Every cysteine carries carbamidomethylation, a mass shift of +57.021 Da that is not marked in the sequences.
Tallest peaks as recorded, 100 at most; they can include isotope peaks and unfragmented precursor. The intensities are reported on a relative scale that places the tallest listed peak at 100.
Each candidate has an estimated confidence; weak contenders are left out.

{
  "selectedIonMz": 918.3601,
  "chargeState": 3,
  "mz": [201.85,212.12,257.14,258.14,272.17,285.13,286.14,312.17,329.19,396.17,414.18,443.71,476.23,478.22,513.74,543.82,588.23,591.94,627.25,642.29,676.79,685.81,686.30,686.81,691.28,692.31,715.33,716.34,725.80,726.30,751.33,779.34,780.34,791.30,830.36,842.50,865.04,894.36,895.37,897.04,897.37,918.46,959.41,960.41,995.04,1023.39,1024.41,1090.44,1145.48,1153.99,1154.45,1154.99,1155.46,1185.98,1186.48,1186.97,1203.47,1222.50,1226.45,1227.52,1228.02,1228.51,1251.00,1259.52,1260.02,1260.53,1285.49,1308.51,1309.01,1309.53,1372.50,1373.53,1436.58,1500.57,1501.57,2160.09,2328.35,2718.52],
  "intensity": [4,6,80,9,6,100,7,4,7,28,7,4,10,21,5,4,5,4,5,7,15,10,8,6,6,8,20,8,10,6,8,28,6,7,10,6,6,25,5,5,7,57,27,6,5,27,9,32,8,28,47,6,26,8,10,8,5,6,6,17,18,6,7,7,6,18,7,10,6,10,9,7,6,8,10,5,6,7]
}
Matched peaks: 272.17 (y2 +PR); 329.19 (y3 +G); 476.23 (y4 +M[Oxidation]); 692.31 (y6 +SE); 779.34 (y7 +S); 894.36 (y8 +D); 1023.39 (y9 +E); 1154.45 (y10 +M); 1285.49 (y11 +M); 1372.50 (y12 +S); 1500.57 (y14 +GA); 1308.51 (y24²⁺); 285.13 (b2 +HF); 414.18 (b3 +E); 443.71 (b8²⁺); 627.25 (b11²⁺ +S[Phospho]AE); 691.28 (b13²⁺ +GA); 312.17 (y3-NH3); 588.23 (y5-NH3); 715.33 (y7-CH4SO); 830.36 (y8-CH4SO); 959.41 (y9-CH4SO); 1436.58 (y14-CH4SO); 1185.98 (y23-H3PO4²⁺); 1226.45 (y23-NH3²⁺); 1259.52 (y24-H3PO4²⁺); 396.17 (b3-H2O); 478.22 (b9-H3PO4²⁺); 513.74 (b10-H3PO4²⁺); 642.29 (b13-H3PO4²⁺); 685.81 (b14-H3PO4²⁺); 725.80 (b14-H2O²⁺); 751.33 (b15-H3PO4²⁺); 791.30 (b15-H2O²⁺); 1090.44 (b21-H3PO4²⁺); 257.14 (a2); 897.04 (parent-CH4SO³⁺); 258.14 (a2 isotope); 286.14 (b2 isotope); 686.30 (b14-H3PO4²⁺ isotope); 686.81 (b14-H3PO4²⁺ 2nd isotope); 716.34 (y7-CH4SO isotope); 726.30 (b14-H2O²⁺ isotope); 780.34 (y7 isotope); 895.37 (y8 isotope); 897.37 (parent-CH4SO³⁺ isotope); 960.41 (y9-CH4SO isotope); 1024.41 (y9 isotope); 1155.46 (y10 isotope); 1186.48 (y23-H3PO4²⁺ isotope); 1186.97 (y23-H3PO4²⁺ 2nd isotope); 1260.02 (y24-H3PO4²⁺ isotope); 1309.01 (y24²⁺ isotope); 1309.53 (y24²⁺ 2nd isotope); 1501.57 (y14 isotope)
Candidates:
1. HFESTGRAS[Phospho]AEGASMMEDSSEM[Oxidation]GPR (confidence 65%)
2. HFES[Phospho]TGRASAEGASMMEDSSEM[Oxidation]GPR (confidence 25%)
3. HFEST[Phospho]GRASAEGASMMEDSSEM[Oxidation]GPR (confidence 5%)
Observed mass: 2752.058 Da

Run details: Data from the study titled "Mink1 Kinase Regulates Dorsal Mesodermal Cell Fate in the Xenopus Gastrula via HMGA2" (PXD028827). Sampled organism(s): Xenopus tropicalis. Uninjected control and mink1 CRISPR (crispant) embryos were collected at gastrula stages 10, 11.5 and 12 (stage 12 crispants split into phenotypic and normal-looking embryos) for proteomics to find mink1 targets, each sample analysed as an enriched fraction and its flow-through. Recorded for this sample: material: whole embryo lysate, soluble fraction; genotype: mink1 crispant; treatment: Cas9 with mink1 sgRNA injection; time: stage 12. Spectra were acquired on LTQ Orbitrap Elite.